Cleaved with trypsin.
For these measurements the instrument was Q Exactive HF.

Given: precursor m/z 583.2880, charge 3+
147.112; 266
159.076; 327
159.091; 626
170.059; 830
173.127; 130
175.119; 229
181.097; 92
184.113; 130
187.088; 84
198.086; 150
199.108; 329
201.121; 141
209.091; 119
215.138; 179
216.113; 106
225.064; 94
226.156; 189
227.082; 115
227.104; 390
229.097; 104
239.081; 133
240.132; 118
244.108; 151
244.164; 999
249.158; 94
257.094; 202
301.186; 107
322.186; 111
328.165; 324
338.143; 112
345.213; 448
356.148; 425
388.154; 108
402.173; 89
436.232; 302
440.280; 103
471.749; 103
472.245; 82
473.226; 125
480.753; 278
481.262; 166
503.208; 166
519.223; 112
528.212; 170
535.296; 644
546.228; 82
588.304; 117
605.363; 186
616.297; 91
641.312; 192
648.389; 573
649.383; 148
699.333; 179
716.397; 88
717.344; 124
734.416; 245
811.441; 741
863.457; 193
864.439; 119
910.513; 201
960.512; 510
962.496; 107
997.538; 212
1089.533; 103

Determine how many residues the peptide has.
A total of 16 residues.

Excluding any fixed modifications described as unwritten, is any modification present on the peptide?
The answer is no.

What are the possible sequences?
ASGWGSIEPEEFLTPK
Match confidence: confident, 99%

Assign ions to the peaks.
* 147.112 = y1
* 244.164 = y2
* 345.213 = y3
* 605.363 = y5
* 734.416 = y6
* 863.457 = y7
* 960.512 = y8
* 480.753 = y8^2
* 1089.533 = y9
* 159.076 = b2
* 402.173 = b4
* 546.228 = b6
* 226.156 = y2-H2O
* 440.280 = y4-H2O
* 716.397 = y6-H2O
* 471.749 = y8-H2O^2
* 472.245 = y8-NH3^2
* 198.086 = b3-H2O
* 528.212 = b6-H2O
* 641.312 = b7-H2O
* 503.208 = int. PEEF
* 616.297 = int. PEEFL
* 717.344 = int. PEEFLT
* 159.091 = W immonium

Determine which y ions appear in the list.
y1, y2, y3, y5, y6, y7, y8 and y9.

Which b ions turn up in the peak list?
b2, b4 and b6.

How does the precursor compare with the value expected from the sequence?
Computed m/z 583.2894, giving -2.5 ppm error.

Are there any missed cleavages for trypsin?
Missed sites: 0.